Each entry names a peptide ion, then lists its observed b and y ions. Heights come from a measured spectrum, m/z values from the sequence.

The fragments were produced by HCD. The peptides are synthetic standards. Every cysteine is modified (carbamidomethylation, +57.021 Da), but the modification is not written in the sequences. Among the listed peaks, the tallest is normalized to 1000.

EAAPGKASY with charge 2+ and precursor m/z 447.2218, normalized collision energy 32
(182.081,150) <y1>
(201.087,290) <b2>
(269.113,40) <y2>
(272.124,20) <b3>
(311.663,1000) <y6^2>
(340.150,10) <y3>
(347.182,30) <y7^2>
(468.245,80) <y4>
(525.267,310) <y5>
(622.320,640) <y6>
(693.357,100) <y7>

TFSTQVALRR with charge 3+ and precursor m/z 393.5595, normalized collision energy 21
(249.123,60) <b2>
(422.262,40) <y7^2>
(465.778,1000) <y8^2>
(539.312,140) <y9^2>

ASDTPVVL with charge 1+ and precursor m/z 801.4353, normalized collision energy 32
(159.076,90) <b2>
(231.170,480) <y2>
(274.103,150) <b3>
(330.239,30) <y3>
(375.151,640) <b4>
(427.292,1000) <y4>
(472.204,310) <b5>
(528.339,50) <y5>
(571.272,380) <b6>
(670.341,200) <b7>

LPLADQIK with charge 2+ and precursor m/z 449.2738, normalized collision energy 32
(147.113,80) <y1>
(211.144,250) <b2>
(260.197,50) <y2>
(388.255,80) <y3>
(392.732,1000) <y7^2>
(503.282,110) <y4>
(510.292,10) <b5>
(574.320,670) <y5>
(638.351,90) <b6>
(687.404,690) <y6>
(784.456,340) <y7>

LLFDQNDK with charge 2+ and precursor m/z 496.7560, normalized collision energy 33
(147.113,30) <y1>
(227.175,210) <b2>
(262.140,70) <y2>
(376.183,190) <y3>
(383.672,20) <y6^2>
(504.241,170) <y4>
(619.268,330) <y5>
(766.337,1000) <y6>
(879.421,210) <y7>

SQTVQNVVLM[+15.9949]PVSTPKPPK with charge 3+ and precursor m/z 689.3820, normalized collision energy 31
(147.113,90) <y1>
(171.113,30) <y3^2>
(216.098,590) <b2>
(244.166,80) <y2>
(317.146,170) <b3>
(341.218,430) <y3>
(475.787,140) <y9^2>
(544.273,20) <b5>
(549.305,130) <y10^2>
(566.366,150) <y5>
(605.847,30) <y11^2>
(655.381,70) <y12^2>
(658.315,70) <b6>
(667.414,60) <y6>
(754.446,300) <y7>
(757.384,140) <b7>
(761.937,40) <y14^2>
(825.966,80) <y15^2>
(853.514,60) <y8>
(856.452,70) <b8>
(875.500,60) <y16^2>
(926.024,60) <y17^2>
(950.567,1000) <y9>
(1097.602,160) <y10>
(1116.572,100) <b10>
(1210.686,180) <y11>
(1309.755,110) <y12>
(1408.823,20) <y13>

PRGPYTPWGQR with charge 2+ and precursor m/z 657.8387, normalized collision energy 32
(175.119,571) <y1>
(254.161,714) <b2>
(609.312,143) <y10^2>
(643.331,428) <y5>
(672.346,286) <b6>
(1004.495,143) <y8>
(1061.516,1000) <y9>
(1140.558,143) <b10>

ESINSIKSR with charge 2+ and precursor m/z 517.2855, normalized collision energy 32
(175.119,120) <y1>
(217.082,180) <b2>
(262.151,220) <y2>
(295.685,50) <y5^2>
(330.166,20) <b3>
(352.706,200) <y6^2>
(390.246,330) <y3>
(409.248,190) <y7^2>
(452.764,220) <y8^2>
(503.330,240) <y4>
(531.241,10) <b5>
(590.362,550) <y5>
(704.405,1000) <y6>
(817.489,210) <y7>
(904.521,50) <y8>

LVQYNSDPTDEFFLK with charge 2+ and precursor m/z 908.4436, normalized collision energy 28
(147.113,100) <y1>
(213.160,270) <b2>
(260.197,100) <y2>
(341.218,610) <b3>
(407.265,130) <y3>
(498.755,50) <y8^2>
(504.282,70) <b4>
(554.334,120) <y4>
(618.325,50) <b5>
(683.376,140) <y5>
(705.357,20) <b6>
(738.338,40) <y12^2>
(798.403,50) <y6>
(802.367,120) <y13^2>
(820.384,60) <b7>
(851.902,20) <y14^2>
(899.451,110) <y7>
(996.504,1000) <y8>
(1111.531,280) <y9>
(1198.563,330) <y10>
(1312.606,460) <y11>
(1475.669,380) <y12>
(1603.728,70) <y13>